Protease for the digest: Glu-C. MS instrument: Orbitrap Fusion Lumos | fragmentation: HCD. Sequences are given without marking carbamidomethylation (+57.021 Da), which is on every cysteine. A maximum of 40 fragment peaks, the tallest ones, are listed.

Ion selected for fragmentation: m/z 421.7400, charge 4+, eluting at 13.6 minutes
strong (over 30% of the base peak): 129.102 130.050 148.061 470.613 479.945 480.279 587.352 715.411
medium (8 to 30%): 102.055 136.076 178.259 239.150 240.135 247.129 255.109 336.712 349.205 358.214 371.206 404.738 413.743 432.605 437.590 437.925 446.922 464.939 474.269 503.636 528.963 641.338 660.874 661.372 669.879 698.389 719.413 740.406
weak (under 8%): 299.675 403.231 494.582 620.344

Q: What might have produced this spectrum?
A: VDRPGSKVNKKEVVE
How sure: 0.99

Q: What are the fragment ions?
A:
mz,ion
102.055,Imm-E
130.050,y1-H2O
148.061,y1
247.129,y2
358.214,y9+++
371.206,b3
446.922,b12+++
479.945,b13+++
480.279,b13+++ iso1
528.963,y14+++
660.874,b12-H2O++
661.372,b12-NH3++
669.879,b12++
719.413,b13++
740.406,b7